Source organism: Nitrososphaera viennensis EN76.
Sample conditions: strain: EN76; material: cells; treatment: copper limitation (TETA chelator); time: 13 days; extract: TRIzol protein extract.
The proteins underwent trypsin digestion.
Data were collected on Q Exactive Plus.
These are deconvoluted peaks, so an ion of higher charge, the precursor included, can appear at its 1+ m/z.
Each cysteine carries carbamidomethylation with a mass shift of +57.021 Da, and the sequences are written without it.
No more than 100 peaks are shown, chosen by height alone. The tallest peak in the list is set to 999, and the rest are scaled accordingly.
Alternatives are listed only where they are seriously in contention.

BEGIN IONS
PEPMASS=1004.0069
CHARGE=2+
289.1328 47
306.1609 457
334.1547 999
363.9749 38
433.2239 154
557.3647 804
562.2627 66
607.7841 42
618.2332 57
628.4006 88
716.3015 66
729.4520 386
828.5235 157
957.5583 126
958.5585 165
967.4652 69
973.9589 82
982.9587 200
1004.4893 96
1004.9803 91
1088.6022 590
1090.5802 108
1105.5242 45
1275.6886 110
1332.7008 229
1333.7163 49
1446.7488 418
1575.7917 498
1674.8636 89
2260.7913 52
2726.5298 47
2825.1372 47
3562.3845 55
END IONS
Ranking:
#1 WFVENGWMEVTAPTIVK (99%)
Modifications: none; Precursor error: +1.0 ppm; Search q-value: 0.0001; Observed mass: 2005.999 Da
Fragment annotation: 306.1609 -> a2, 334.1547 -> b2, 433.2239 -> b3, 557.3647 -> y5, 562.2627 -> b4, 628.4006 -> y6, 716.3015 -> b6-NH3, 729.4520 -> y7, 828.5235 -> y8, 957.5583 -> y9, 1088.6022 -> y10